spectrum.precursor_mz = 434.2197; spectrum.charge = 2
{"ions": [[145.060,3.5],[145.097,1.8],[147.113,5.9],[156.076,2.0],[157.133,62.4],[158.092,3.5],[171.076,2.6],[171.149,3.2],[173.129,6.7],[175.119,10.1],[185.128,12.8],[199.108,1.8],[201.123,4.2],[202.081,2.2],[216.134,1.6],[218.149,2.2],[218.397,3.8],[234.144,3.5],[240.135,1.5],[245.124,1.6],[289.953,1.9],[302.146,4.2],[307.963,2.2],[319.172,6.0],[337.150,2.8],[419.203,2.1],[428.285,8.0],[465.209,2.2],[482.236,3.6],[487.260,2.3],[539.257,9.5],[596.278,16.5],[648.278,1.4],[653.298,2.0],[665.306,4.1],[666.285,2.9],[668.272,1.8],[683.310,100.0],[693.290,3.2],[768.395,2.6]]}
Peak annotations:
ion	m/z
y_1 +R	175.12
y_3 +GS	319.17
y_4 +Y	482.24
y_5 +G	539.26
y_6 +G	596.28
y_7 +S	683.31
b_2 +AI	185.13
y_1-NH3	158.09
y_2-NH3	245.12
y_3-NH3	302.15
y_4-NH3	465.21
y_7-H2O	665.31
y_7-NH3	666.29
a_2	157.13
int. SG	145.06
int. IS-CO	173.13
int. IS	201.12
int. SGG	202.08
Leading candidate: AISGGYGSR [almost certain]
Modified residues: none | Formula: C36H58N12O13 | Theoretical neutral mass: 866.4246 Da | Bond coverage: 6 of 8 | Measured neutral mass: 866.425 Da

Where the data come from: Organism(s): Homo sapiens. Conditions of this sample: material: cells; extract: streptavidin pull-down of biotinylated proteins. The digest was prepared with trypsin. The measurements were made on Q Exactive HF. Fragment peaks have been charge-reduced to 1+ wherever their charge could be determined.